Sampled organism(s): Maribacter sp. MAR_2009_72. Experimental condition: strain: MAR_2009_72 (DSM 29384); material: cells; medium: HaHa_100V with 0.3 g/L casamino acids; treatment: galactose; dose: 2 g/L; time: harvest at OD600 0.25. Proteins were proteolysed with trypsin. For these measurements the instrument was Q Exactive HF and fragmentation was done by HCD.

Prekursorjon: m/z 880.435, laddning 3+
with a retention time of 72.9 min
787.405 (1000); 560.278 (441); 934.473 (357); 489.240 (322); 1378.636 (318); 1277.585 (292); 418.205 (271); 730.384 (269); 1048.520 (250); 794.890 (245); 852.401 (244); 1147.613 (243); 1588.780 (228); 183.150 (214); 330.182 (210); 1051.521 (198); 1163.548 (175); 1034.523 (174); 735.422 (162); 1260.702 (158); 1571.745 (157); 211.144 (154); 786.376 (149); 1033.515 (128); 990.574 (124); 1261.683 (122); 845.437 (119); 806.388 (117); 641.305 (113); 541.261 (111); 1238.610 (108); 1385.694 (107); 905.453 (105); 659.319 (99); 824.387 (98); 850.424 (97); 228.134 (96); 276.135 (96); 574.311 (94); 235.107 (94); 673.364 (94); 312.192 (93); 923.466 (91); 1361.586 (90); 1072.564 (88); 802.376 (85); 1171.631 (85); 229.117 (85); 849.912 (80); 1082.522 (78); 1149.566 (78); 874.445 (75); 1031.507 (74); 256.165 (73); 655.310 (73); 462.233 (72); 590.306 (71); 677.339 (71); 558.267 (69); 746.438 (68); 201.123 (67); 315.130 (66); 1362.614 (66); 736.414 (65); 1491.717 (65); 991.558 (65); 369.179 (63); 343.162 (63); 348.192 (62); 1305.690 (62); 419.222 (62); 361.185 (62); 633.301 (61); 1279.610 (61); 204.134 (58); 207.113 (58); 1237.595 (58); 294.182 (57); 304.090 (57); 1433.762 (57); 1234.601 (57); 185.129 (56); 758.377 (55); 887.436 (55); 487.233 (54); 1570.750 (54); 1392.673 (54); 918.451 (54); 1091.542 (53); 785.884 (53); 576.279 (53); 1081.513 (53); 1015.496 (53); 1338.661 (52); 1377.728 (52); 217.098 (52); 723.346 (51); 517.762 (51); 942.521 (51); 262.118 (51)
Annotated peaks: 361.19 is y3, 418.21 is y4, 489.24 is y5, 560.28 is y6, 673.36 is y7, 730.38 is y8, 787.41 is y9, 934.47 is y10, 1048.52 is y11, 1163.55 is y12, 1277.59 is y13, 1378.64 is y14, 1491.72 is y15, 1588.78 is y16, 794.89 is y16²⁺, 1082.52 is y22²⁺, 235.11 is b2, 348.19 is b3, 824.39 is b9, 923.47 is b10, 1051.52 is b11, 1570.75 is y16-H2O, 1571.75 is y16-NH3, 785.88 is y16-H2O²⁺, 786.38 is y16-NH3²⁺, 849.91 is y17-H2O²⁺, 1237.60 is y26-H2O²⁺, 217.10 is b2-H2O, 330.18 is b3-H2O, 659.32 is b8-H2O, 806.39 is b9-H2O, 905.45 is b10-H2O, 1033.52 is b11-H2O, 207.11 is a2, 183.15 is int(PL-CO), 185.13 is int(LA), 201.12 is int(SL), 211.14 is int(PL), 228.13 is int(VQ), 256.17 is int(LAA), 262.12 is int(NF), 294.18 is int(PLT-H2O), 312.19 is int(PLT), 315.13 is int(AGGE), 462.23 is int(SFVQ), 541.26 is int(PLTND)
Assignment: FSLAGGGSFVQPLTNDNFGGLAAGGER
Posterior probability: 99%
Theoretical neutral mass: 2638.2776 Da; Share of listed intensity explained: 62%; Cleavages seen: 19 of 26; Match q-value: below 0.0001; Neutral mass: 2638.283 Da